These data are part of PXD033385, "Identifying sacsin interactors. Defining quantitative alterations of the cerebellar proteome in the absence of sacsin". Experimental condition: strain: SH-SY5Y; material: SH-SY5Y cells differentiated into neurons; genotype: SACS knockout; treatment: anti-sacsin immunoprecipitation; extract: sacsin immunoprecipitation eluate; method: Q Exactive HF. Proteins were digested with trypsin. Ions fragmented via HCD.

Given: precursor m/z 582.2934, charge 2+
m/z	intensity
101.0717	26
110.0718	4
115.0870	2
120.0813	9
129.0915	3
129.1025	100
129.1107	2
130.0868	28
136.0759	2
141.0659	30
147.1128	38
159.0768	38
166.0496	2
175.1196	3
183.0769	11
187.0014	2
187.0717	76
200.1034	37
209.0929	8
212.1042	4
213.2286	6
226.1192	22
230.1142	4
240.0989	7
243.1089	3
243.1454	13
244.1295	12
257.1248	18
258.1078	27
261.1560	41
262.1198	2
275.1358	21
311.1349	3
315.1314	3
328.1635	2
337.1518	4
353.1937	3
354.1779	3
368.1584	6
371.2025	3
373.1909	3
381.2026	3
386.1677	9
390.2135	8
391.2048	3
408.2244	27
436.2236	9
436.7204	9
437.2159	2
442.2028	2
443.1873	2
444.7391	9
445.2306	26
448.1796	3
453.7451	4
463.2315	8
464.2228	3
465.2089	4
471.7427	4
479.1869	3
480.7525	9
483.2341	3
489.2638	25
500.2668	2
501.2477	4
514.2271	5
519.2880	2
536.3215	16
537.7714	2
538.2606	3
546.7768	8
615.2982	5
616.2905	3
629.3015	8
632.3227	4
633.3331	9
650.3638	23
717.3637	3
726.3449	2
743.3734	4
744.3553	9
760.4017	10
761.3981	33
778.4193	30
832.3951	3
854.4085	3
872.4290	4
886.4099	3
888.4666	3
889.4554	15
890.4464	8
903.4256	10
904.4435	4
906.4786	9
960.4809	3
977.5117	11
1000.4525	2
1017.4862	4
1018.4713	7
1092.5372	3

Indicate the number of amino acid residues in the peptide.
10 residues long.

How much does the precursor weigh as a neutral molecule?
1162.572 Da, from (m/z − 1.00728) × 2.

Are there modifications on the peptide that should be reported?
Negative.

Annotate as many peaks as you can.
mz,ion
147.11,y(1)+
261.16,y(2)+
408.22,y(3)+
536.32,y(4)+
650.36,y(5)+
778.42,y(6)+
906.48,y(7)+
453.75,y(7)++
977.51,y(8)+
489.26,y(8)++
1092.54,y(9)+
546.78,y(9)++
187.07,b(2)+
258.11,b(3)+
386.17,b(4)+
514.23,b(5)+
903.43,b(8)+
1017.49,b(9)+
129.10,y(1)-H2O+
130.09,y(1)-NH3+
243.15,y(2)-H2O+
244.13,y(2)-NH3+
390.21,y(3)-H2O+
391.20,y(3)-NH3+
519.29,y(4)-NH3+
633.33,y(5)-NH3+
761.40,y(6)-NH3+
381.20,y(6)-NH3++
889.46,y(7)-NH3+
445.23,y(7)-NH3++
960.48,y(8)-NH3+
480.75,y(8)-NH3++
537.77,y(9)-H2O++
538.26,y(9)-NH3++
240.10,b(3)-H2O+
368.16,b(4)-H2O+
886.41,b(8)-NH3+
1000.45,b(9)-NH3+
159.08,a(2)+
230.11,a(3)+
200.10,internal AQ
243.11,internal QN
257.12,internal QQ
262.12,internal FN
315.13,internal DAQ
328.16,internal AQQ
371.20,internal QNK
442.20,internal AQQN
443.19,internal DAQQ
101.07,imm. Q
120.08,imm. F

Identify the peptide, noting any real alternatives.
ADAQQNKFNK
Posterior probability: 99%

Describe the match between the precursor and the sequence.
We calculate m/z 582.2938, so the error is -0.7 ppm.